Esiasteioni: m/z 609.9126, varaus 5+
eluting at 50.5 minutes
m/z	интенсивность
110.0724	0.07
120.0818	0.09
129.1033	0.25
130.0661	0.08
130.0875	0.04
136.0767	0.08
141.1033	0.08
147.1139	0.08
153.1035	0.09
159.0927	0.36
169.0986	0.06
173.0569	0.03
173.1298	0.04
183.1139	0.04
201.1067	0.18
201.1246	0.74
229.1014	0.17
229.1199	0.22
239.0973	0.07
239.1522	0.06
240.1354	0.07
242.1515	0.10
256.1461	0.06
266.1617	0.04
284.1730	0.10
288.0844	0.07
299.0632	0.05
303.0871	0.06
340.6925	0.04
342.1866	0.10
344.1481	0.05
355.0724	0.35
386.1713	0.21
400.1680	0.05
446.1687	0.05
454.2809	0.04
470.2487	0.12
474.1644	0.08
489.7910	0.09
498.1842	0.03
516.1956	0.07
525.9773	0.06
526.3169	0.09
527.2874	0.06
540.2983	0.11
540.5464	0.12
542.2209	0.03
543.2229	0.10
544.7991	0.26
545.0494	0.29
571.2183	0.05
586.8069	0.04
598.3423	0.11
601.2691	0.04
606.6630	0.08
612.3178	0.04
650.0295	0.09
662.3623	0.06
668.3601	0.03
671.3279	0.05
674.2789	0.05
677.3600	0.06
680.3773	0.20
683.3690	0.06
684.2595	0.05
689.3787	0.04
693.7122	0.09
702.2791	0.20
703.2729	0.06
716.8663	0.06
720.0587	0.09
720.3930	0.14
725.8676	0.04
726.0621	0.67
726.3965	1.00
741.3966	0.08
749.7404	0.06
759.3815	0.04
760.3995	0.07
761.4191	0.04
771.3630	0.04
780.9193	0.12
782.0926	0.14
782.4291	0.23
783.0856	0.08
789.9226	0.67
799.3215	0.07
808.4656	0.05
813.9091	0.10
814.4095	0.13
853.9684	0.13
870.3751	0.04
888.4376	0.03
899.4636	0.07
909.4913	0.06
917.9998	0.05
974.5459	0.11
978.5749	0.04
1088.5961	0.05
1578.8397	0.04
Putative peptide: DLDGDWPAPMLQKPPYQDGLKPEGIHK
Probability: 0.99
Mods: none | Monoisotopic mass: 3044.5066 Da | Precursor error: +6.6 ppm | Explained intensity: 66% | Bond coverage: 18 of 26 | From protein: Calreticulin-3 (CALR3, Q96L12) | Protein positions: 246-272 | Organism: Homo sapiens | Observed mass: 3044.527 Da | Order taken from the database: D1-L2, G4-D5, P15-D18, G19-L20, P22-E23, G24-I25
Marked peaks:
mz,ion
110.0724,imm(H)
129.1033,y1-18
130.0875,y1-17
136.0767,imm(Y)
141.1033,int PA-28
147.1139,y1
159.0927,imm(W)
169.0986,int PA
173.0569,int DG
201.1067,int PM-28
201.1246,a2
229.1014,int PM
229.1199,b2
242.1515,int LQ
266.1617,y2-18
284.1730,y2
288.0844,int DGD
340.6925,y6^2
342.1866,int PML
344.1481,b3
454.2809,y4
470.2487,int PMLQ
474.1644,int DGDW
489.7910,y9^2
498.1842,b5-18
516.1956,b5
598.3423,int PMLQK
601.2691,int PPYQD
650.0295,y17^3
662.3623,y6-18
674.2789,a6
680.3773,y6
684.2595,b6-18
693.7122,y18^3
702.2791,b6
726.0621,y19^3
726.3965,y19^3 M+1
741.3966,y13^2
749.7404,y20^3
780.9193,y14-18^2
782.0926,y21^3
782.4291,y21^3 M+1
789.9226,y14^2
808.4656,y7
853.9684,y15^2
870.3751,b8
909.4913,y16-17^2
917.9998,y16^2
974.5459,y17^2
978.5749,y9
1088.5961,y19^2
1578.8397,y14

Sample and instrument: The sample was prepared from Homo sapiens. Fragmentation: HCD.